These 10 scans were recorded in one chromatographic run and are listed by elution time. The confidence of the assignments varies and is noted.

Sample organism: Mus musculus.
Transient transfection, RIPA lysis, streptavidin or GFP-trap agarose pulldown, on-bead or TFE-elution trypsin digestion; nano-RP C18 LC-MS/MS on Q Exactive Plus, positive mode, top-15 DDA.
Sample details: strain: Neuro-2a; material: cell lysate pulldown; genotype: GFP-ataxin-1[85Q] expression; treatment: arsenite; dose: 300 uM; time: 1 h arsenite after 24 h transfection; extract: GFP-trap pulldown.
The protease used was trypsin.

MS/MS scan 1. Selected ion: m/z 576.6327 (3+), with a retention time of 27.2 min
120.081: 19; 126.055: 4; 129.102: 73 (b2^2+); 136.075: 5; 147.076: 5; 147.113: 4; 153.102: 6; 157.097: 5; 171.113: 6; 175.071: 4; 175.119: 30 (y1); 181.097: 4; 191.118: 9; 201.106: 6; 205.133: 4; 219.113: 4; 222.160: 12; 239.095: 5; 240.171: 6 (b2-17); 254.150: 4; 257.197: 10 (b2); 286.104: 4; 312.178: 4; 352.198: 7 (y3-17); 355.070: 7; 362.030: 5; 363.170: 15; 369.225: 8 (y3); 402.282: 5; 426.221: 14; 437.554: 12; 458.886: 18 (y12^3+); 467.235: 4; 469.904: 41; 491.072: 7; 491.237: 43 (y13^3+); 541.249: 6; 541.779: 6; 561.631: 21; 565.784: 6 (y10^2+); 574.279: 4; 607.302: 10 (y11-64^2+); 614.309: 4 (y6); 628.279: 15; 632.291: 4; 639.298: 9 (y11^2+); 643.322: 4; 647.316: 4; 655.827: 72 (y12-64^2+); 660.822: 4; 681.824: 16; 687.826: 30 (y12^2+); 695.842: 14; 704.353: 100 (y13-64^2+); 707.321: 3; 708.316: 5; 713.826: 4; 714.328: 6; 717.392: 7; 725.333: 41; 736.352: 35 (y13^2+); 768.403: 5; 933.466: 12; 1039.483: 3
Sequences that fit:
#1 KKPPM(+15.99)NSMR(+28.03)GGMPPR, leaning, 80%
#2 KKPPMNSM(+15.99)R(+28.03)GGMPPR, doubtful, 5%
The fragments leave the site open.
Taxon: Mus musculus; Neutral mass: 1726.876 Da

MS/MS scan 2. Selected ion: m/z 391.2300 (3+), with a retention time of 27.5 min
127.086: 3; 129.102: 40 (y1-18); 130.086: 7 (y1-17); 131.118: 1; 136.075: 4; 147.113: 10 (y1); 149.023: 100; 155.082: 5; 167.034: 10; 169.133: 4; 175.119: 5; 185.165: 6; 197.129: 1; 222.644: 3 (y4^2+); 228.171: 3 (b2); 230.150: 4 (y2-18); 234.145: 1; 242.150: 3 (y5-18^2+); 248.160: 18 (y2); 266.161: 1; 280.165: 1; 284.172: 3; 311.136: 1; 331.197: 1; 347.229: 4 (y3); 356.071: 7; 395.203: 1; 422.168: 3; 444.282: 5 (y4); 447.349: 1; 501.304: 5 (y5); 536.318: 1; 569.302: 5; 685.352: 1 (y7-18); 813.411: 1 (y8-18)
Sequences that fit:
#1 VKLQSN(+0.98)GPVTK, leaning, 75%
#2 VKLQSNGPVTK selected as M+1, doubtful, 10%
Deamidation and a 13C precursor both add about 1 Da.
Taxon: Mus musculus; Neutral mass: 1170.668 Da

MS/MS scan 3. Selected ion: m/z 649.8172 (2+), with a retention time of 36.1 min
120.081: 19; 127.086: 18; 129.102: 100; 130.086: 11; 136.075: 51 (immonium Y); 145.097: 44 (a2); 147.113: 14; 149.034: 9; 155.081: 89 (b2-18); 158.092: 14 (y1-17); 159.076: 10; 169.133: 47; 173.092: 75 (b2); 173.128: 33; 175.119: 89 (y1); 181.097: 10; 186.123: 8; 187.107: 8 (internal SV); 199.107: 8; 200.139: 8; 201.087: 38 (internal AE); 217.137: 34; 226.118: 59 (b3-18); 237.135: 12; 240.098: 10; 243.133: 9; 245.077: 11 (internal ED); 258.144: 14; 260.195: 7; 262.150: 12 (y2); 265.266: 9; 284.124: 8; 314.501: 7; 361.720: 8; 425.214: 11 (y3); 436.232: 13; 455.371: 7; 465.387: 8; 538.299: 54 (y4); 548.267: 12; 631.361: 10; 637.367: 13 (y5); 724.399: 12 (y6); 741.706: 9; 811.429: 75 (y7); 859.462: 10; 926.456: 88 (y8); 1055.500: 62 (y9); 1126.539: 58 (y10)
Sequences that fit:
#1 ATAEDSSVLYSR, confident, 99%
Taxon: Mus musculus; Neutral mass: 1297.620 Da

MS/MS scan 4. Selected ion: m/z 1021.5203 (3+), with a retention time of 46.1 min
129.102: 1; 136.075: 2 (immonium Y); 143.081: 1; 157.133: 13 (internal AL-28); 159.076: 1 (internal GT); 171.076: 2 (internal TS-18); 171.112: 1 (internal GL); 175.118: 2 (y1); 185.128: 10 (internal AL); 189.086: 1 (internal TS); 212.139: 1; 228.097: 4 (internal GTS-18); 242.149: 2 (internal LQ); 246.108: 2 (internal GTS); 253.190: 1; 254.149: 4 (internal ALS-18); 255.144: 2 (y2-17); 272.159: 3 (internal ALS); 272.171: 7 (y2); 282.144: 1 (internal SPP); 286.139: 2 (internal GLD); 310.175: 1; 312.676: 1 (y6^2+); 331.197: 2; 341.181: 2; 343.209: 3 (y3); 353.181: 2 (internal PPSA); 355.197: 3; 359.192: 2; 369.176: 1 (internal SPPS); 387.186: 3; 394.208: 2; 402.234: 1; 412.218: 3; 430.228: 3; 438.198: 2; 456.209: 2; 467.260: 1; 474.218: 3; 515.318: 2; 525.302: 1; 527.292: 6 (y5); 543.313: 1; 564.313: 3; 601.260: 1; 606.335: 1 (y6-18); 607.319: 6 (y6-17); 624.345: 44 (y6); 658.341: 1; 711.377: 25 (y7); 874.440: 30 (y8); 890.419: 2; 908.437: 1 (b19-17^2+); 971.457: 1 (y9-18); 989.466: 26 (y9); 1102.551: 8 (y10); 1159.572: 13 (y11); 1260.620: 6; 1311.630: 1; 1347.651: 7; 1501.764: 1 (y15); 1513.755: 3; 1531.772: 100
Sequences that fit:
#1 AGTSGEHGLQGMGLHKALSAGLDYSPPSAPR, fairly confident, 90%
Taxon: Mus musculus; Neutral mass: 3061.539 Da

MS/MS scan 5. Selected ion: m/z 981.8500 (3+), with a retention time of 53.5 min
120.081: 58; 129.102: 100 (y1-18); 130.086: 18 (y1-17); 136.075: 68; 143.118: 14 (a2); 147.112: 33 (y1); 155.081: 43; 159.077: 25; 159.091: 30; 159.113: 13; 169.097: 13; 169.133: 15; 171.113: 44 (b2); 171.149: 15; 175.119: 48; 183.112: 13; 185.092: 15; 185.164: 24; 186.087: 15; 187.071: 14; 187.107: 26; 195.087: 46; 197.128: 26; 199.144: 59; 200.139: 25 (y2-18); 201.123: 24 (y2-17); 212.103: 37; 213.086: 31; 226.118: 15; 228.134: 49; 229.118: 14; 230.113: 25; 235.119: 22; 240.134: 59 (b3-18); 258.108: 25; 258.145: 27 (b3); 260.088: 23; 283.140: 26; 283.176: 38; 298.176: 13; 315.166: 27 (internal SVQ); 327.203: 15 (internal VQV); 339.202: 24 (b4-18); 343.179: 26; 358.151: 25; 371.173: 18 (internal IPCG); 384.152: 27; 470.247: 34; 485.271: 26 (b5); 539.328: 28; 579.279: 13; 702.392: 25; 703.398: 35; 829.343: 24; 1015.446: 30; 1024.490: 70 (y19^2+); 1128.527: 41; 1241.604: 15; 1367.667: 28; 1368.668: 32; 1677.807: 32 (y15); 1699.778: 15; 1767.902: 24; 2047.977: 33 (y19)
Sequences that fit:
#1 VASVQVVVIPCGITNALSEEDREALMAK selected as M+1, tentative, 60%
Neutral mass: 2942.528 Da (M+1 peak)

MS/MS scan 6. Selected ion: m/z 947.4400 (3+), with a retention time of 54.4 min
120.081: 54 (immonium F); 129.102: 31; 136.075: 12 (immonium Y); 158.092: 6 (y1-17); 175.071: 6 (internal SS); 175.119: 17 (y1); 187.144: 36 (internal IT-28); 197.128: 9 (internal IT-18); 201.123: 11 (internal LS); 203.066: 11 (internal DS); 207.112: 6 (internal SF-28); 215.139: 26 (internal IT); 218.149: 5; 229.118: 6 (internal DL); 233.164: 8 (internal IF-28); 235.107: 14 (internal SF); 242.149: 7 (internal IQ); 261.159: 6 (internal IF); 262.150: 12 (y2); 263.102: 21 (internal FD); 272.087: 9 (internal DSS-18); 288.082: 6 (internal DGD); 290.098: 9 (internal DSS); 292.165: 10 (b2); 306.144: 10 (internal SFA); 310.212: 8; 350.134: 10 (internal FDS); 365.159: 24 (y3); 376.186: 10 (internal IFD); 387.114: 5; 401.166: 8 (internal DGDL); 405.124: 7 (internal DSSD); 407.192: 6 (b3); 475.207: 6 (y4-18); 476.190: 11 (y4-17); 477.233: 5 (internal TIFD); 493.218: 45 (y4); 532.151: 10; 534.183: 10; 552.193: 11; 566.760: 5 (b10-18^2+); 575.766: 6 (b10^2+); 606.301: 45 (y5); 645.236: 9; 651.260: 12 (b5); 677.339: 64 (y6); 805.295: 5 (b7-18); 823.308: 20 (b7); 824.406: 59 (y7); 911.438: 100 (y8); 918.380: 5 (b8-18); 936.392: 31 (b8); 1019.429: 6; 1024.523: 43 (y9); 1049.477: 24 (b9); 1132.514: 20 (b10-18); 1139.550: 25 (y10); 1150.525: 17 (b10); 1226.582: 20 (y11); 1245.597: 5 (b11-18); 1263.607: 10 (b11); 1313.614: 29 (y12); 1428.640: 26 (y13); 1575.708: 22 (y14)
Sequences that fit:
#1 YKDEDGDLITIFDSSDLSFAIQCSR selected as M+2, confident, 99%
Taxon: Mus musculus; Neutral mass: 2839.298 Da (M+2 peak)

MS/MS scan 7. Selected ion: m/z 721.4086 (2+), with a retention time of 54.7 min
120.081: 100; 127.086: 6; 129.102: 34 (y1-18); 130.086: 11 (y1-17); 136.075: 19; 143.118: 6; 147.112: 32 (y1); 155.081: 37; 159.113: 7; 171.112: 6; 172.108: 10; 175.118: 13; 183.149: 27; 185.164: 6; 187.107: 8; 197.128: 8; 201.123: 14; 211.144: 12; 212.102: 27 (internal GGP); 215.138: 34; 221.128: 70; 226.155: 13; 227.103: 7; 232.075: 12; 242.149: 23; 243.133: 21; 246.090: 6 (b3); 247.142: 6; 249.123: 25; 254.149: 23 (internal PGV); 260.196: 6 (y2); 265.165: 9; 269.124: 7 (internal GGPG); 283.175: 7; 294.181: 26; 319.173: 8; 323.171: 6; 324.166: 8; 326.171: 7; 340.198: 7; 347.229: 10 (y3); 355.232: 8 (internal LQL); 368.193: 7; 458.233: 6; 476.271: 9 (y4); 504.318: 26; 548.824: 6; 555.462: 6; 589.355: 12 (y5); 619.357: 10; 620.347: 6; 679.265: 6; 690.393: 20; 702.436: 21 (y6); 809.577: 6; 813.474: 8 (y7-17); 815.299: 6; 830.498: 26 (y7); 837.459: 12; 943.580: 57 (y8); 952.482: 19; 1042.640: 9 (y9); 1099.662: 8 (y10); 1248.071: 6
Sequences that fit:
#1 MGGPGVLQLLESLK, confident, 99%
Taxon: Mus musculus; Neutral mass: 1440.803 Da

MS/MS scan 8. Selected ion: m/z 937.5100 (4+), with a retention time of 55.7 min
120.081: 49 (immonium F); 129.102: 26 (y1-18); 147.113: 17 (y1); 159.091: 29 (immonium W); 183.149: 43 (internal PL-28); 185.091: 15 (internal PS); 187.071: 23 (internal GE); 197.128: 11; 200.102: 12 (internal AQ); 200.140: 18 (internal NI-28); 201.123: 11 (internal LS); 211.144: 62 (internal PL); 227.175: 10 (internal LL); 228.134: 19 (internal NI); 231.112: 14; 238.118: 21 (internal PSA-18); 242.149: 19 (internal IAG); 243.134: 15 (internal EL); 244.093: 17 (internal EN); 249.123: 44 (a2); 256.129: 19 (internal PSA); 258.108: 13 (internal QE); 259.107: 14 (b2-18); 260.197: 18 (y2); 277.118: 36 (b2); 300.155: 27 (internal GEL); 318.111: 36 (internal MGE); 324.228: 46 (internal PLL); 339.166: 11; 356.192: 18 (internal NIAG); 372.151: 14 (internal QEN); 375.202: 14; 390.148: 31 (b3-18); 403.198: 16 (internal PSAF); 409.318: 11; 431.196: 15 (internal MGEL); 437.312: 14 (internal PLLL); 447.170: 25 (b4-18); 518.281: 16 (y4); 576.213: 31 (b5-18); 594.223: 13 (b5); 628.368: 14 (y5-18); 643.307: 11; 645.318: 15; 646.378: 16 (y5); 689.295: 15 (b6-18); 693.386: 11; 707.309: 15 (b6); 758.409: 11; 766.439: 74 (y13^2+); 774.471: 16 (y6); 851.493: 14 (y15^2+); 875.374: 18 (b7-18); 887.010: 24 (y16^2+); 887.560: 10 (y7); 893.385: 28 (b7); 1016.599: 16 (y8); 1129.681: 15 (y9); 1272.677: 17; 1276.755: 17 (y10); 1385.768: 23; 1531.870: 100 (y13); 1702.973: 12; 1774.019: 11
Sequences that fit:
#1 EFMGELWPLLLSAQENIAGIPSAFLELKKEEIK selected as M+3, fairly confident, 90%
#2 EFMGELWPLLLSAQEN(+0.98)IAGIPSAFLELKKEEIK selected as M+2, doubtful, 5%
Deamidation and a 13C precursor both add about 1 Da.
Taxon: Mus musculus; Neutral mass: 3746.011 Da (M+3 peak)

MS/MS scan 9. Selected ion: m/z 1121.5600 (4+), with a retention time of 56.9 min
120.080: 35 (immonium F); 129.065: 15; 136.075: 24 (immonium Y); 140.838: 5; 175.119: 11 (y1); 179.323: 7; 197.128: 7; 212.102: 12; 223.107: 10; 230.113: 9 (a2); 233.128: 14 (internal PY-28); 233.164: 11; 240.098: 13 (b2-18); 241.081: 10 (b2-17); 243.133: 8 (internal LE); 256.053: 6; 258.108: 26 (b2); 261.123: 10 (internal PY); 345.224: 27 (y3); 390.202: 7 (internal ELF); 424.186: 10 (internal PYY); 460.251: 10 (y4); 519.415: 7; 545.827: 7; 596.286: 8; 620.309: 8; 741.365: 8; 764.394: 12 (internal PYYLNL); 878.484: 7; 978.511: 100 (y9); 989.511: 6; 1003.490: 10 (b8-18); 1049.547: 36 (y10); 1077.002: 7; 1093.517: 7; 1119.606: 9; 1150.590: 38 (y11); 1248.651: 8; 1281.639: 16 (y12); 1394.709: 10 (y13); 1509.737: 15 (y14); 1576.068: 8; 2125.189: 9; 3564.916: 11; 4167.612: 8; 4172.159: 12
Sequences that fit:
#1 EQPYYLNLLELFLQSSYQTEIGQTLDLMTAPQGHVDLGR selected as M+2, doubtful, 35%
#2 EQPYYLNLLELFLQ(+0.98)SSYQTEIGQTLDLMTAPQGHVDLGR selected as M+1, doubtful, 15%
#3 EQPYYLNLLELFLQSSYQ(+0.98)TEIGQTLDLMTAPQGHVDLGR selected as M+1, doubtful, 15%
#4 EQPYYLNLLELFLQSSYQTEIGQ(+0.98)TLDLMTAPQGHVDLGR selected as M+1, doubtful, 15%
Deamidation and a 13C precursor both add about 1 Da.
Taxon: Mus musculus; Neutral mass: 4482.211 Da (M+2 peak)

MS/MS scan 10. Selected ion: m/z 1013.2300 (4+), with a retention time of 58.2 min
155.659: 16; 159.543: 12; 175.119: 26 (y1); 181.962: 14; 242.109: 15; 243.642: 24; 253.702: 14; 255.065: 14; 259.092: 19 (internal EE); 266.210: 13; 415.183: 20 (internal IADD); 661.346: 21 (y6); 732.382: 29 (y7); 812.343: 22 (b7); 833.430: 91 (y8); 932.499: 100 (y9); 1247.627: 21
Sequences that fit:
#1 EVDPNEQLDEDVEEMLLQIADDFIESVVTAACQLAR selected as M+2, tentative, 40%
#2 EVDPNEQLDEDVEEMLLQ(+0.98)IADDFIESVVTAACQLAR selected as M+1, doubtful, 10%
#3 EVDPN(+0.98)EQLDEDVEEMLLQIADDFIESVVTAACQLAR selected as M+1, doubtful, 5%
Deamidation and a 13C precursor both add about 1 Da.
Neutral mass: 4048.891 Da (M+2 peak)